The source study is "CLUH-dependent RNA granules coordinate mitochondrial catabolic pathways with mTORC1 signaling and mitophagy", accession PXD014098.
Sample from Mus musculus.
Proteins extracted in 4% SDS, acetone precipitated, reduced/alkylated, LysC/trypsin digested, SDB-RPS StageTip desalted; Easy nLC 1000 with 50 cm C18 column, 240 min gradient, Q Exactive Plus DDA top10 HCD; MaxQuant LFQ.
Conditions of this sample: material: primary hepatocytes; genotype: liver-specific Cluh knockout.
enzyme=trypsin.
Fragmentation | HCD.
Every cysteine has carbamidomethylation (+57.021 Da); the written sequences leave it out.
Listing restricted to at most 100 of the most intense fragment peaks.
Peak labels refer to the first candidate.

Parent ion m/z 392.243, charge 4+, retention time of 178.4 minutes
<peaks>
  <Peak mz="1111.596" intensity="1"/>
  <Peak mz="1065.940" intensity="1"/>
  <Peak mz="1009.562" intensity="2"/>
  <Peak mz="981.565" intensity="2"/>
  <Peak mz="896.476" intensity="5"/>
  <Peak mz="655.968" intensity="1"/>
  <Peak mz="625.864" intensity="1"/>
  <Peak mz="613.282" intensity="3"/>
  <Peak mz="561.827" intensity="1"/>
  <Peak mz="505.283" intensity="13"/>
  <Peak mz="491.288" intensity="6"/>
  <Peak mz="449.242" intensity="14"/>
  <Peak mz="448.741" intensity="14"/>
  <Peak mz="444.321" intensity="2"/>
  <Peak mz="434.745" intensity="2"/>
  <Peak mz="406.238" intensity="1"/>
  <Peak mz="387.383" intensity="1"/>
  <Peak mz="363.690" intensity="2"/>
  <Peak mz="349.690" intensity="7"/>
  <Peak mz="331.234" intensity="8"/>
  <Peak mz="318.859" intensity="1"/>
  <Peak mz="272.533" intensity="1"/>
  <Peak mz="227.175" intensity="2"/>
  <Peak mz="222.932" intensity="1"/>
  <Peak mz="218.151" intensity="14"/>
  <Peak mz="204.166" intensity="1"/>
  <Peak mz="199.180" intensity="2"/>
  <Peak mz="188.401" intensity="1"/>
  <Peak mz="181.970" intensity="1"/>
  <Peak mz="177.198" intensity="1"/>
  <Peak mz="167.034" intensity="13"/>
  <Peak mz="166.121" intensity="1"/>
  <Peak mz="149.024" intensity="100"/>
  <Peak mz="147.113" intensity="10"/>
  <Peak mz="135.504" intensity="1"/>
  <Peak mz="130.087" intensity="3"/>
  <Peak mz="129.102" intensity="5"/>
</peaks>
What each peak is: {"147.11": "y1 +K", "218.15": "y2 +A", "331.23": "y3 +I", "166.12": "y3++", "444.32": "y4 +L", "613.28": "b5", "363.69": "b6++ +L", "896.48": "b8 +LG", "448.74": "b8++", "1009.56": "b9 +L", "505.28": "b9++", "561.83": "b10++ +L", "129.10": "y1-H2O", "130.09": "y1-NH3", "981.57": "a9", "449.24": "b8++ iso1"}
Rank 1: GFDRHLLGLLLIAK
Posterior probability: 99%
Elemental formula: C74H124N20O17
Calculated monoisotopic mass: 1564.9453 Da
Cleavages seen: 8 of 13
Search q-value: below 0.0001
From protein: Peroxisomal carnitine O-octanoyltransferase (Crot, Q9DC50)
Residues: 502-515
Organism: Mus musculus